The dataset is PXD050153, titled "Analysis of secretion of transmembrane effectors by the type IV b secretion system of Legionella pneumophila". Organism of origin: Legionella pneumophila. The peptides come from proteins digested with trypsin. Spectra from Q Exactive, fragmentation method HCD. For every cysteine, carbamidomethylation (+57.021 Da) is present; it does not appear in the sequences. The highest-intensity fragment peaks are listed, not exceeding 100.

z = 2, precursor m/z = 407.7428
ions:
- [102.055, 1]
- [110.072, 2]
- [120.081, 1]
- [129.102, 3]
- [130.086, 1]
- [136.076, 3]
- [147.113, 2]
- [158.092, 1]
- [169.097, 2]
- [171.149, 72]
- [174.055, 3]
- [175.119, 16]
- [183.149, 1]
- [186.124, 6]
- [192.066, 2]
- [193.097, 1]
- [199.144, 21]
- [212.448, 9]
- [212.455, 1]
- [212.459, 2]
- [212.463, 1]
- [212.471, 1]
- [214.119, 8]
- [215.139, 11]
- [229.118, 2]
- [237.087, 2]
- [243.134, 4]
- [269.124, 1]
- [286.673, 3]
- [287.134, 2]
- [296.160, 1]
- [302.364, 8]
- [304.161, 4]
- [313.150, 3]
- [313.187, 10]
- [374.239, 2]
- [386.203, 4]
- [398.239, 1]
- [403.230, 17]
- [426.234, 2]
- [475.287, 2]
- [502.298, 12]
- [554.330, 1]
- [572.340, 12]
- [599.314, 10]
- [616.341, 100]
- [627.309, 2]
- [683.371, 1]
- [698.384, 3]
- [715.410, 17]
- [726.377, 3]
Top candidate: VVNVVER, probability 0.99
Matched intensity: 77% | Cleavage: one end was not made by the enzyme | Residues whose order the peaks leave open: none
What each peak is: 102.055 is immonium E; 158.092 is y1-NH3; 171.149 is a2; 175.119 is y1; 186.124 is int(VN-CO); 199.144 is b2; 214.119 is int(VN); 229.118 is int(VE); 287.134 is y2-NH3; 296.160 is b3-NH3; 304.161 is y2; 313.187 is b3; 386.203 is y3-NH3; 403.230 is y3; 502.298 is y4; 599.314 is y5-NH3; 616.341 is y5; 698.384 is y6-NH3; 715.410 is y6